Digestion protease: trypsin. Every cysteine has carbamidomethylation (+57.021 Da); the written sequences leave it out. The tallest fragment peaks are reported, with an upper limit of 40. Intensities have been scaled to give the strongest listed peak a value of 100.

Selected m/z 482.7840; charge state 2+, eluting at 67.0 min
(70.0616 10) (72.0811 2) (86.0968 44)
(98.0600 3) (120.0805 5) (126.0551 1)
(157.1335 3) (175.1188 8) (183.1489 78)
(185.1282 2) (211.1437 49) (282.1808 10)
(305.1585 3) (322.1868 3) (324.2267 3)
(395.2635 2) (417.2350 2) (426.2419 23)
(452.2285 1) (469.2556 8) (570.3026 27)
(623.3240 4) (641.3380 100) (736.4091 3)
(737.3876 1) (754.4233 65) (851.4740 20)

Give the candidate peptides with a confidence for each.
LPLATFFR, confident

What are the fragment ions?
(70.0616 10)[none] (72.0811 2)[none] (86.0968 44)[Imm-L/I]
(98.0600 3)[none] (120.0805 5)[Imm-F] (126.0551 1)[none]
(157.1335 3)[int. LA-CO] (175.1188 8)[y1] (183.1489 78)[a2]
(185.1282 2)[int. LA] (211.1437 49)[b2] (282.1808 10)[int. PLA]
(305.1585 3)[y2-NH3] (322.1868 3)[y2] (324.2267 3)[b3]
(395.2635 2)[b4] (417.2350 2)[y7-H2O(2+)] (426.2419 23)[y7(2+)]
(452.2285 1)[y3-NH3] (469.2556 8)[y3] (570.3026 27)[y4]
(623.3240 4)[y5-H2O] (641.3380 100)[y5] (736.4091 3)[y6-H2O]
(737.3876 1)[none] (754.4233 65)[y6] (851.4740 20)[y7]